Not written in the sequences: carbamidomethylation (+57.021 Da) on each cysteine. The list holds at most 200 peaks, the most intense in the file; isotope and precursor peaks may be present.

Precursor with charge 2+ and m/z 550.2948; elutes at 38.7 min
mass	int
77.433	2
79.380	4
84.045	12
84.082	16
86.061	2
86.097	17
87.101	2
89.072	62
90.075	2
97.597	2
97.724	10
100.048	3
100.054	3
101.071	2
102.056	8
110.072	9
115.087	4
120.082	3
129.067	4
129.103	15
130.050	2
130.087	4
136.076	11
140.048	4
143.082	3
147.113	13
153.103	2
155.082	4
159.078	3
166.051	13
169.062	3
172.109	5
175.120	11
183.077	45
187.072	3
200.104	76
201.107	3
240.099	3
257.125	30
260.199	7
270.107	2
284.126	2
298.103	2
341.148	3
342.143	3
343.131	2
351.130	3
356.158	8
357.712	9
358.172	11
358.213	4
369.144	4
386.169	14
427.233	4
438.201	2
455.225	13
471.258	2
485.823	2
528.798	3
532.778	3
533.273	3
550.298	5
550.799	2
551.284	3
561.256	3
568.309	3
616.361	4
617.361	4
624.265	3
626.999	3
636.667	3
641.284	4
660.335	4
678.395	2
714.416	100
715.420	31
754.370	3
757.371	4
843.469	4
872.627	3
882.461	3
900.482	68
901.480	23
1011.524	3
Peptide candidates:
1. AQGEPSGNVLK - 99%
PTMs: none
Calculated monoisotopic mass: 1098.5669 Da
Share of listed intensity explained: 69%
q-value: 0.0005
Interpreted peaks:
84.045	immonium E-H2O
84.082	immonium K-NH3
86.097	immonium L/I
87.101	immonium L/I M+1
101.071	immonium Q
102.056	immonium E
129.103	y1-H2O
130.087	y1-NH3
147.113	y1
159.078	GE-CO internal
169.062	GE-H2O internal
172.109	a2
183.077	b2-NH3
187.072	GE internal
200.104	b2
201.107	b2 M+1
240.099	b3-NH3
257.125	b3
260.199	y2
284.126	GEP internal
356.158	PSGN internal
357.712	y7++
358.172	a4
358.213	y7++ M+1
369.144	b4-NH3
386.169	b4
455.225	PSGNV internal
568.309	PSGNVL internal
617.361	y6
714.416	y7
715.420	y7 M+1
900.482	y9
901.480	y9 M+1

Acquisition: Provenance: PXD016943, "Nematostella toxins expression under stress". Origin (species): Nematostella vectensis. Digest: trypsin. Run on Q Exactive, fragmented with HCD.